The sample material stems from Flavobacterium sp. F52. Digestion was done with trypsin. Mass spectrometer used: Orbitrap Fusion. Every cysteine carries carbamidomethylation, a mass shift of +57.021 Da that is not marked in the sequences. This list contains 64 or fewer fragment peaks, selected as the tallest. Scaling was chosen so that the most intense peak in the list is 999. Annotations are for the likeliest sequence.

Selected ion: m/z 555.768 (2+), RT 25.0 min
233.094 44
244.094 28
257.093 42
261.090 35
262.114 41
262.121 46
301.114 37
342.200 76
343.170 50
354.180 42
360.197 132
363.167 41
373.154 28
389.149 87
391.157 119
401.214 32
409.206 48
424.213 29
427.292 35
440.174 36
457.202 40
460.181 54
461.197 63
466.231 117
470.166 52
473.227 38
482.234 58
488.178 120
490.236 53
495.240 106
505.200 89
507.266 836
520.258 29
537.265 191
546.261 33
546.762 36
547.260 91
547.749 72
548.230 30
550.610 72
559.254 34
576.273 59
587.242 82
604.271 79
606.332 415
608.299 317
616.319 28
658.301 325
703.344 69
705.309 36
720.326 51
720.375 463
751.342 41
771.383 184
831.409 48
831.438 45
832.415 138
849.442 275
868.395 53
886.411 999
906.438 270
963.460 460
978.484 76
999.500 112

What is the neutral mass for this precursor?
That works out to 1109.521 Da: (m/z − 1.00728) × 2.

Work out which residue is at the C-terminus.
Arginine (R).

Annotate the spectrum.
507.266 is y(4), 720.375 is y(6), 963.460 is y(9), 606.332 is y(5), 906.438 is y(8), 360.197 is y(3), 488.178 is b(5)-NH3, 391.157 is b(4), 547.260 is p-NH3++, 505.200 is b(5), 587.242 is b(6)-NH3, 604.271 is b(6), 703.344 is y(6)-NH3, 576.273 is a(6), 482.234 is y(9)++, 490.236 is y(4)-NH3, 343.170 is y(3)-NH3, 831.409 is y(7)-H2O, 262.121 is b(3), 363.167 is a(4), 751.342 is b(7), 473.227 is y(9)-H2O++, 301.114 is GEN internal, 546.762 is p-H2O++, 373.154 is b(4)-H2O

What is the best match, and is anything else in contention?
FGGENVFQGR
Match confidence: secure
Other possibilities: none

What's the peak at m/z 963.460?
The identity of the m/z 963.460 peak is y(9): the last 9 residues (GGENVFQGR), charge 1+.

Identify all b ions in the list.
b3, b4, b5, b6 and b7.

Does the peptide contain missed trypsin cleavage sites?
No missed cleavages.

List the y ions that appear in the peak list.
y3, y4, y5, y6, y8 and y9.